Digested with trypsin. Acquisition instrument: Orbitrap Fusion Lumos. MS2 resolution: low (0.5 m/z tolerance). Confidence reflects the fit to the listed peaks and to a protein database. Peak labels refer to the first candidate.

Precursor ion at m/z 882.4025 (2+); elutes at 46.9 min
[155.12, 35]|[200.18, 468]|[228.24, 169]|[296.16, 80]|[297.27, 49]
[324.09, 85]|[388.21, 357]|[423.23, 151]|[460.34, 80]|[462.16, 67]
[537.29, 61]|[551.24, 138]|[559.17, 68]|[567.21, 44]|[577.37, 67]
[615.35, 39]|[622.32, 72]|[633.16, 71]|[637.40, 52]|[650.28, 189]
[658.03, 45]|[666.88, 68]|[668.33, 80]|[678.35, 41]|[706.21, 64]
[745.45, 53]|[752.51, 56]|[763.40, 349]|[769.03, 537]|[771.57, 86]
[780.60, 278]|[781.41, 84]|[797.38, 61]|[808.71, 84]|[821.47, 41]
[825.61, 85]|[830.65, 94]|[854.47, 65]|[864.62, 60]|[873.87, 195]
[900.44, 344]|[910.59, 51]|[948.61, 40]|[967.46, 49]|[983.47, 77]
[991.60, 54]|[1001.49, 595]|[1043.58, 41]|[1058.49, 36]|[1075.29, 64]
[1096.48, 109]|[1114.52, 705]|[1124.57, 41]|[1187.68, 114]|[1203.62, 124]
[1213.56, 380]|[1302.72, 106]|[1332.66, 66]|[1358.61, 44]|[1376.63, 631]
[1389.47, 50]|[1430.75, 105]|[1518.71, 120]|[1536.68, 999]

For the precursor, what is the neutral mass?
That works out to 1762.790 Da: (m/z − 1.00728) × 2.

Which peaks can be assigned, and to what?
462.16 (y4+), 577.37 (y5+ +D), 706.21 (y6+ +E), 900.44 (y8+ +HG), 1001.49 (y9+ +T), 1114.52 (y10+ +I), 1213.56 (y11+ +V), 1376.63 (y12+ +Y), 1536.68 (y13+ +C[Carbamidomethyl]), 769.03 (y13++), 825.61 (y14++ +I), 228.24 (b2+ +NI), 388.21 (b3+ +C[Carbamidomethyl]), 551.24 (b4+ +Y), 650.28 (b5+ +V), 864.62 (b7+ +IT), 1058.49 (b9+ +HG), 1187.68 (b10+ +E), 1302.72 (b11+ +D), 1430.75 (b12+ +K), 780.60 (b13++ +E), 559.17 (y5-H2O+), 1096.48 (y10-H2O+), 1358.61 (y12-H2O+), 1518.71 (y13-H2O+), 633.16 (b5-NH3+), 745.45 (b6-H2O+), 771.57 (b13-H2O++), 200.18 (a2+), 622.32 (a5+), 763.40 (b6+ or y7+)

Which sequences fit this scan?
  NIC[Carbamidomethyl]YVITHGEDKEGE (0.99)

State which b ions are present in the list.
b2, b3, b4, b5, b7, b9, b10, b11, b12 and b13.